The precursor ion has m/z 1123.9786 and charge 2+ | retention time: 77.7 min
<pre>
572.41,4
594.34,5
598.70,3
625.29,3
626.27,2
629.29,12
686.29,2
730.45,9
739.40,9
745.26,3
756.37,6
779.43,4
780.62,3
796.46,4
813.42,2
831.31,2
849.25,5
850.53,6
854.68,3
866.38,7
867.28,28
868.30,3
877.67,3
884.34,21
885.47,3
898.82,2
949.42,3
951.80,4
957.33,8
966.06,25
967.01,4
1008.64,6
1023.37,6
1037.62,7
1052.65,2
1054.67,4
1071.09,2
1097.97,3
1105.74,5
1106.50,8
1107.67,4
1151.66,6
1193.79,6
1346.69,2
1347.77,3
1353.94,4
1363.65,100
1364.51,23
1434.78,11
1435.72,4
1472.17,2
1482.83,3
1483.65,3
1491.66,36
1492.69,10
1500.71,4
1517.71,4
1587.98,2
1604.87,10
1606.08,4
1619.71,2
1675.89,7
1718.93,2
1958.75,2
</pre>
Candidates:
  DSNPDNLGAPDNC[Carbamidomethyl]FTGPWNR [near certain]
Chemical formula: C94H135N29O34S; Theoretical neutral mass: 2245.9447 Da; Precursor mass error: -0.9 ppm; Intensity explained: 74%; Bonds covered: 13 of 19; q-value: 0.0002; Source protein: Porin (MXAN_3553, Q1D6H7); Position in protein: 258-277; Protein's organism: Myxococcus xanthus; Neutral mass: 2245.943 Da; Residues whose order the peaks leave open: D1-N3, P4-D5, P10-D11, P17-W18, N19-R20
Peak annotations: 572.41 is y4, 625.29 is b6-H2O, 629.29 is y5, 730.45 is y6, 739.40 is b7-NH3, 756.37 is b7, 796.46 is b8-NH3, 813.42 is b8, 866.38 is b9-H2O, 867.28 is b9-NH3, 868.30 is b9-NH3 iso1, 877.67 is y7, 884.34 is b9, 885.47 is b9 iso1, 966.06 is y17^2+, 1037.62 is y8, 1151.66 is y9, 1346.69 is y11-NH3, 1363.65 is y11, 1364.51 is y11 iso1, 1434.78 is y12, 1435.72 is y12 iso1, 1491.66 is y13, 1492.69 is y13 iso1, 1500.71 is b14-NH3, 1517.71 is b14, 1604.87 is y14, 1675.89 is b16, 1718.93 is y15, 1958.75 is b18

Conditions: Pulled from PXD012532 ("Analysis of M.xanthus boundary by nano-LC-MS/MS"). Sample origin: Myxococcus xanthus DK 1622. Sample conditions: strain: DK1622; material: colony cells from interaction zone; medium: CTT agar (1.5%); pairing: wild type with wild type (non-boundary); genotype: wild type. The peptides result from digestion with trypsin. Recorded with CID fragmentation (instrument: LTQ Orbitrap Velos). Fragment m/z values are accurate only to about 0.5.